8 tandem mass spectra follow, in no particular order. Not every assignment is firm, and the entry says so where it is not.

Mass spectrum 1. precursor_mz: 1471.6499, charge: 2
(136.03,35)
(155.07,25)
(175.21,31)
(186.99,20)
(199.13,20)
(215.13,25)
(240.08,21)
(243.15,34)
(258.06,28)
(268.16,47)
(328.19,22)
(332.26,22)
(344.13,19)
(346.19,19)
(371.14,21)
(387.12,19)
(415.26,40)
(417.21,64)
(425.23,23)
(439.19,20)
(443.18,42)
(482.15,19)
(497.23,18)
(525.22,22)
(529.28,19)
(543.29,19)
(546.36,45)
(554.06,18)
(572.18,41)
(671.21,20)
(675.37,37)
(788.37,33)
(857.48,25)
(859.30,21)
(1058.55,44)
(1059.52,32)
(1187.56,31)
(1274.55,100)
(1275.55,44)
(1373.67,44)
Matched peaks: no assignments
What it could be: unassigned
Observed mass: 2941.285 Da

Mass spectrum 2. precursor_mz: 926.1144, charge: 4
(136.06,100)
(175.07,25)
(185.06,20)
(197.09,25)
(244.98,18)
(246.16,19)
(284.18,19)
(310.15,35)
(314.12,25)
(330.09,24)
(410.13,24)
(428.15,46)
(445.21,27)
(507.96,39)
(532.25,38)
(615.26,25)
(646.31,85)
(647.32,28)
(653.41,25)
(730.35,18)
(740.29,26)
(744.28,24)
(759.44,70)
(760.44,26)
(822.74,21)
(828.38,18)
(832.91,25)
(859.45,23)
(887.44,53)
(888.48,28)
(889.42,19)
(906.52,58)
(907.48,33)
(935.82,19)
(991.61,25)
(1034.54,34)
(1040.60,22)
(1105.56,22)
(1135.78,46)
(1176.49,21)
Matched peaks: no assignments
What it could be: no reliable match
Observed mass: 3700.428 Da

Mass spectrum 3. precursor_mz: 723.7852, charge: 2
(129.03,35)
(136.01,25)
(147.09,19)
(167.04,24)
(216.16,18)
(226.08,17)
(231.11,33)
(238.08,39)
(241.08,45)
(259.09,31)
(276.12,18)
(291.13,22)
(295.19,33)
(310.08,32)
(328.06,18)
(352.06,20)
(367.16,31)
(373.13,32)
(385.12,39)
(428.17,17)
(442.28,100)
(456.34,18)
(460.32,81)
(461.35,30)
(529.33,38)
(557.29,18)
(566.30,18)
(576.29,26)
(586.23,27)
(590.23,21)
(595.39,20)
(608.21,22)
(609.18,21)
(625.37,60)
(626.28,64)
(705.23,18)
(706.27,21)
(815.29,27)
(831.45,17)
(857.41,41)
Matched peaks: no assignments
What it could be: unassigned
Observed mass: 1445.556 Da

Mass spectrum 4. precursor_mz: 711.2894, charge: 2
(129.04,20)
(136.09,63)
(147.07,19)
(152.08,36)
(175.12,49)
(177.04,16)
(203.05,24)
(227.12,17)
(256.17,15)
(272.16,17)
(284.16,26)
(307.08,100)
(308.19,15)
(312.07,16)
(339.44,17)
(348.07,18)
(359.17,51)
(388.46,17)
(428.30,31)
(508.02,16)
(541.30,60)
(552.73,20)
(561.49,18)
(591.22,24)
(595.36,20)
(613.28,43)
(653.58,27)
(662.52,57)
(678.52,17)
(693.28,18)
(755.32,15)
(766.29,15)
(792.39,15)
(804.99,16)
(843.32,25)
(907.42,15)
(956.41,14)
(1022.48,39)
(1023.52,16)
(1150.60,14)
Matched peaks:
* 359.17 = y3 +PSR
* 203.05 = b2 +DS
* 428.30 = y4-H3PO4
* 541.30 = y5-H3PO4
* 678.52 = y6-H3PO4
* 792.39 = y7-H3PO4
* 907.42 = y8-H3PO4
* 1022.48 = y9-H3PO4
* 284.16 = b3-H2O
* 766.29 = b7-NH3
* 755.32 = a7
* 175.12 = y1 or a2
* 662.52 = parent-H3PO4^2+
* 1023.52 = y9-H3PO4 M+1
What it could be:
* DSVDDNHLS[Phospho]PSR | 0.98
Formula: C53H85N18O26P
Calculated monoisotopic mass: 1420.5620 Da
Intensity explained: 40%
Observed mass: 1420.564 Da

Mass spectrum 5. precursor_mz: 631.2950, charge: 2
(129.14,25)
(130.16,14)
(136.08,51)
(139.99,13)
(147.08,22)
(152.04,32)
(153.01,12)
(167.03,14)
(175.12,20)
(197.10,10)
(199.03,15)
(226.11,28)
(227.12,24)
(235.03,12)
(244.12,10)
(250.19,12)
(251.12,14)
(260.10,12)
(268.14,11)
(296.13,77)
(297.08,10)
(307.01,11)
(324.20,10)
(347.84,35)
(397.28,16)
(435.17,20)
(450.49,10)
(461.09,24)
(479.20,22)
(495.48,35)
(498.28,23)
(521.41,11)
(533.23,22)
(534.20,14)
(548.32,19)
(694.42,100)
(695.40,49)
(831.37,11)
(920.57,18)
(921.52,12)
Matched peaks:
* 260.10 = y2 +LK
* 397.28 = y3 +H
* 498.28 = y4 +T
* 694.42 = y6 +PV
* 347.84 = y6^2+
* 920.57 = y8 +PE
* 175.12 = b2 +SS
* 129.14 = y1-H2O
* 495.48 = y9-H3PO4^2+
* 244.12 = b3-H3PO4
* 147.08 = y1 or a2
* 695.40 = y6 M+1
* 921.52 = y8 M+1
What it could be:
* SSS[Phospho]PEPVTHLK | 0.95
Formula: C51H85N14O21P
Calculated monoisotopic mass: 1260.5751 Da
Intensity explained: 42%
Observed mass: 1260.575 Da

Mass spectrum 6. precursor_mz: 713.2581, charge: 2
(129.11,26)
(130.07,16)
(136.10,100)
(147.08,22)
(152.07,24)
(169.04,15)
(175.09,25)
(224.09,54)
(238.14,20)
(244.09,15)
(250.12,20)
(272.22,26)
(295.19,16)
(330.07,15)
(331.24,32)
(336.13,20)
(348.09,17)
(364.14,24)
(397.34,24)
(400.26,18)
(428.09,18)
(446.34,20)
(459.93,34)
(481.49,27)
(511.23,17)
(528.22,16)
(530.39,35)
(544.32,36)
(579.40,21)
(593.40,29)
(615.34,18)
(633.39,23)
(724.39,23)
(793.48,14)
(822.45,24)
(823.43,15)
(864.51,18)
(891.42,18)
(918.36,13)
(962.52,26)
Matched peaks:
* 147.08 = y1 +K
* 331.24 = y3 +PS
* 822.45 = y7
* 579.40 = y10^2+ +PAS[Phospho]
* 129.11 = y1-H2O
* 400.26 = y4-H3PO4
* 528.22 = y5-H3PO4
* 724.39 = y7-H3PO4
* 891.42 = y8-H3PO4
* 446.34 = y8-H3PO4^2+
* 962.52 = y9-H3PO4
* 530.39 = y10-H3PO4^2+
* 348.09 = b3-H2O
* 823.43 = y7 M+1
What it could be:
* ST[Phospho]PAS[Phospho]PVQS[Phospho]PSK | 0.70
* S[Phospho]TPAS[Phospho]PVQS[Phospho]PSK | 0.25
Observed mass: 1424.502 Da

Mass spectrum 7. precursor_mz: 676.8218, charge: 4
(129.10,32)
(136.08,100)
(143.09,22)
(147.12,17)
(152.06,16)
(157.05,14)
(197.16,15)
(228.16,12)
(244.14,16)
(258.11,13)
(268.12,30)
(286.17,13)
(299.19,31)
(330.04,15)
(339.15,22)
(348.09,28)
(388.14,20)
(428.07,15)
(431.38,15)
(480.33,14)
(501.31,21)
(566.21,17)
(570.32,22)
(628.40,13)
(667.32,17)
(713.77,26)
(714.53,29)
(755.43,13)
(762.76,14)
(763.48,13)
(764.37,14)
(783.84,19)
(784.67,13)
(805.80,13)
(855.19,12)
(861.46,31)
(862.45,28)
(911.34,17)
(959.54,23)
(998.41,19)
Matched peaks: no assignments
What it could be: no peptide assigned
Observed mass: 2703.258 Da

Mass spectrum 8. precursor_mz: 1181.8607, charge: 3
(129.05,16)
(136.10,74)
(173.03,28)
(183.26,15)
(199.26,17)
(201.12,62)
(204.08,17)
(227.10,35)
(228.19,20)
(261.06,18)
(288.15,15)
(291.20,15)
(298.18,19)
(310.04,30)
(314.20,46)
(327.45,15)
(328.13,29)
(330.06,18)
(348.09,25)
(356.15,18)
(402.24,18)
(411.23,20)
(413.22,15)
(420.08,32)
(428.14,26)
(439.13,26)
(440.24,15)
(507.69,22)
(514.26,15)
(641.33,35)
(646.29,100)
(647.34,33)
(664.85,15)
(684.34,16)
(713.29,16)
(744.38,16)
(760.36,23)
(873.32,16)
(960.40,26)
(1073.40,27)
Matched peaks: no assignments
What it could be: none found
Observed mass: 3542.560 Da

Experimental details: Sample organism: Mus musculus. Instrument used: Orbitrap Fusion Lumos. Fragment m/z values are accurate only to about 0.5.